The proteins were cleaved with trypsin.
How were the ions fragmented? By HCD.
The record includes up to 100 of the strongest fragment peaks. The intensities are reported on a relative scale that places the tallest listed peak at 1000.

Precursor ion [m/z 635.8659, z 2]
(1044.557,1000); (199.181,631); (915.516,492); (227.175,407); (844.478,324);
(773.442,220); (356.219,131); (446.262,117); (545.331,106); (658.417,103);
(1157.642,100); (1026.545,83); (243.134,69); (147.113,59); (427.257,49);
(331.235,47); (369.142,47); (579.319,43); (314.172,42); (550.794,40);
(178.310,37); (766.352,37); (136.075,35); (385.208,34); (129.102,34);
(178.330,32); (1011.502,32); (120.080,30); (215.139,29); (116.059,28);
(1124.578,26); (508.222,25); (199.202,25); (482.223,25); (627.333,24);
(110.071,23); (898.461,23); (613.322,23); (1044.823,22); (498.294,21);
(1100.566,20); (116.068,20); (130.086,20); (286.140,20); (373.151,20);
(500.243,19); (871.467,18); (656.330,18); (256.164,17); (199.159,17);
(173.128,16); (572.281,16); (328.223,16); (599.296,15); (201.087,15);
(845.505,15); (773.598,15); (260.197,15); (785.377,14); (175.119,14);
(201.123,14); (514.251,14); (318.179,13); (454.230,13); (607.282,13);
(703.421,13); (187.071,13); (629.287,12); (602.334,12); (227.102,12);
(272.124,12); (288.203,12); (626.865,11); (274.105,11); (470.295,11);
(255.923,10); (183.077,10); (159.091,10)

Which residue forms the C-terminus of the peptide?
K, lysine.

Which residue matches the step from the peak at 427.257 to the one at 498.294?
With a residue mass of 71.037, alanine (A) matches the gap of 71.037.

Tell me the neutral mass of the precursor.
1269.717 Da [(m/z − 1.00728) × 2].

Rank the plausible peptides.
LLEAADLVDALK [very strong]

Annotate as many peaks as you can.
y1-H2O 129.102 | y1-NH3 130.086 | y1 147.113 | int. EA-H2O 183.077 | int. AD 187.071 | a2 199.181 | int. EA 201.087 | int. LE-CO 215.139 | b2 227.175 | int. LE 243.134 | y2 260.197 | int. EAA 272.124 | int. VDA 286.140 | int. LEA 314.172 | a3 328.223 | y3 331.235 | b3 356.219 | int. LEAA 385.208 | b4 427.257 | y4 446.262 | a5 470.295 | b5 498.294 | y5 545.331 | y11++ 579.319 | b6 613.322 | precursor-H2O++ 626.865 | y6 658.417 | y7 773.442 | y8 844.478 | y9 915.516 | y10-H2O 1026.545 | y10 1044.557 | y11 1157.642

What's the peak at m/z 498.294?
That's b5 at m/z 498.294, in other words the first 5 residues (LLEAA), charge 1+.

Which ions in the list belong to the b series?
b2, b3, b4, b5 and b6.